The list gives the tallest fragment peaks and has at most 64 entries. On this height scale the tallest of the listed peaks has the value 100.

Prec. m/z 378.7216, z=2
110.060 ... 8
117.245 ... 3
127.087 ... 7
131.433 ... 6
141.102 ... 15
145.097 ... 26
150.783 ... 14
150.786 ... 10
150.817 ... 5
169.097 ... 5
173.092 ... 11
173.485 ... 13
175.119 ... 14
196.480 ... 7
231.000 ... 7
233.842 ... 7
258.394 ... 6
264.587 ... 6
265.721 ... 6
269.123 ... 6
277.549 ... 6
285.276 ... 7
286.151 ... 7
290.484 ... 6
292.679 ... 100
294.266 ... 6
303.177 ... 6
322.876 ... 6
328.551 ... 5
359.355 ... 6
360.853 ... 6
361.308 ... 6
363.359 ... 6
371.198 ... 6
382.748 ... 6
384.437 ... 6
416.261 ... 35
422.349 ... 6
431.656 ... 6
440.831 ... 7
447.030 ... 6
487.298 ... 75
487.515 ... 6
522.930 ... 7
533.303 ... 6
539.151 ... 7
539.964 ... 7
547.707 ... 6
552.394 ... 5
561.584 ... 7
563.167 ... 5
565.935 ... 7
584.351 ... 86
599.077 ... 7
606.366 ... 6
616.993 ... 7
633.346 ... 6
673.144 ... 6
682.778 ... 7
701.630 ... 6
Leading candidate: ATPALQR
Match confidence: confident, 99%
PTMs: none
Calculated mass: 755.4290 Da
Intensity explained: 54%
Order not shown by the fragments: A1-T2
Annotated peaks: 175.119 y1 | 303.177 y2 | 416.261 y3 | 487.298 y4 | 584.351 y5 | 292.679 y5 2+ | 173.092 b2 | 286.151 y2-NH3 | 145.097 a2 | 141.102 internal PA-CO | 169.097 internal PA

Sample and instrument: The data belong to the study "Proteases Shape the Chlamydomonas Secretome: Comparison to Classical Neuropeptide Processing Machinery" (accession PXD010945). Sample species: Chlamydomonas reinhardtii. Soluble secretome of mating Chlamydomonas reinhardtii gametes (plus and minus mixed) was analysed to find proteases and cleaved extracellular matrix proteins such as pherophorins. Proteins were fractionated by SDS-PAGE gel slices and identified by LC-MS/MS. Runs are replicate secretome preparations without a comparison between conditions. Soluble mating secretome separated by SDS-PAGE, gel slices in-gel digested with trypsin; nanoUPLC C18 reversed-phase, 3-35% acetonitrile gradient, Orbitrap Fusion DDA; Mascot search. Recorded for this sample: material: soluble secretome of mating gametes; extract: SDS-PAGE gel slice, tryptic digest. The protease used was trypsin. Instrument for these spectra: Orbitrap Fusion.